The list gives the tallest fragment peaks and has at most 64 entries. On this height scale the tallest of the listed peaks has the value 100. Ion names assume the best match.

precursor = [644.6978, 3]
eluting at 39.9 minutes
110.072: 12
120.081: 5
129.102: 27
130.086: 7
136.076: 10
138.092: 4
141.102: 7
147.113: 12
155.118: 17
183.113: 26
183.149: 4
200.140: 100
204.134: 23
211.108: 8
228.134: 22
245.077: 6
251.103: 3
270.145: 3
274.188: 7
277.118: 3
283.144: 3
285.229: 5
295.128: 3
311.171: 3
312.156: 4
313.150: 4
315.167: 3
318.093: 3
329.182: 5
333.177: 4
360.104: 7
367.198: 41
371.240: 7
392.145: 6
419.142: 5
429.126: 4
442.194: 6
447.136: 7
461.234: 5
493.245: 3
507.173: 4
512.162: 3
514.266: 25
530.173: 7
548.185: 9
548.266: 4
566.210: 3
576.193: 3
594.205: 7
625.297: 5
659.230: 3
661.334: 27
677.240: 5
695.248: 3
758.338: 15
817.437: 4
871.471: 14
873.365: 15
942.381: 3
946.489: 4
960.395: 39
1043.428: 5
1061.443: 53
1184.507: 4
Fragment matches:
147.11: y1 +K
493.25: y5
661.33: y7 +PA
871.47: y9 +PI
817.44: y16++
129.10: y1-H2O
130.09: y1-NH3
141.10: b3-H2O++
110.07: imm(H)
Proposed sequence: GLKENVIIGHPIPAGTGMK
How sure: 90%
Formula: C86H146N24O24S | Theoretical neutral mass: 1931.0663 Da | Error: +2.7 ppm | Matched intensity: 16% | Bonds covered: 5 of 18 | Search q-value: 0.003 | From protein: DNA-directed RNA polymerase subunit beta' (rpoC, A0AAE6M8H3) | Location: 1350-1368 | Observed mass: 1931.072 Da
Likely interfering peptide: NLTSDDEFYGK, 2+, precursor 644.79. Ions: y2 204.13, b2 228.13, b3 329.18, y3 367.20, y4 514.27, y6 758.34, y7 873.37, y8 960.40, y9 1061.44

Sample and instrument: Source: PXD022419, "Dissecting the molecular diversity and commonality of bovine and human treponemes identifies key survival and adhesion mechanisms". Sample details: organism: Treponema phagedenis; material: cell pellet. Protease: trypsin. Tandem mass spectra were obtained on Q Exactive.